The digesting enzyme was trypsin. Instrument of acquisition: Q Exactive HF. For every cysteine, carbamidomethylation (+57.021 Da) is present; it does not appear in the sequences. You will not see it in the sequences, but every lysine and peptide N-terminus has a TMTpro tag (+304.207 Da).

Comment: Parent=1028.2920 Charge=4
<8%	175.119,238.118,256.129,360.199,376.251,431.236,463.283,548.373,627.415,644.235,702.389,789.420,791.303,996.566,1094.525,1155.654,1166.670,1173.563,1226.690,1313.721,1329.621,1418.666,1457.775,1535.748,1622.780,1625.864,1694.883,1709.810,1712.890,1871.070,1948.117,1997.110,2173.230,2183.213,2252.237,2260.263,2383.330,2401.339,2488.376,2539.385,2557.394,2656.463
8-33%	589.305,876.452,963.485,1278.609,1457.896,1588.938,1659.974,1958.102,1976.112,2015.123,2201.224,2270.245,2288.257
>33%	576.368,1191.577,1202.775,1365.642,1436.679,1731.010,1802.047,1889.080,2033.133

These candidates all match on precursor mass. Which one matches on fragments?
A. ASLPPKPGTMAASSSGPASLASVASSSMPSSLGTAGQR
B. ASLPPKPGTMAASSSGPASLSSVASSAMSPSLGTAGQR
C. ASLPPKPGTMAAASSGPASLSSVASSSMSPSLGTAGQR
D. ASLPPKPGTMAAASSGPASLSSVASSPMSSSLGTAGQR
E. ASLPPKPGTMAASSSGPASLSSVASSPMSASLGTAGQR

Option: D; peptide: ASLPPKPGTMAAASSGPASLSSVASSPMSSSLGTAGQR.

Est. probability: 0.99
Marked peaks: 1202.775 -> b6, 1191.577 -> y12, 1802.047 -> b13, 2033.133 -> b16, 1731.010 -> b12, 1889.080 -> b14, 1365.642 -> y14, 576.368 -> b3, 1436.679 -> y15, 1659.974 -> b11, 1976.112 -> b15, 2015.123 -> b16-18, 1278.609 -> y13, 1958.102 -> b15-18, 2201.224 -> b18, 1588.938 -> b10, 2270.245 -> b19-18, 2288.257 -> b19, 963.485 -> y10, 589.305 -> y6, 1457.896 -> b9, 876.452 -> y9, 1871.070 -> b14-18, 789.420 -> y8, 238.118 -> PGT-18 internal, 1173.563 -> y12-18, 2557.394 -> b22-18, 1709.810 -> y18, 1094.525 -> y11, 463.283 -> b2, 2401.339 -> b20, 702.389 -> y7, 1535.748 -> y16, 360.199 -> y3, 2383.330 -> b20-18, 2260.263 -> a19, 431.236 -> y4, 1622.780 -> y17, 256.129 -> PGT internal, 376.251 -> b1, 2183.213 -> b18-18, 627.415 -> PPK internal, 2488.376 -> b21, 175.119 -> y1, 2173.230 -> a18, 1418.666 -> y15-18, 1948.117 -> a15, 2656.463 -> b23-18, 548.373 -> a3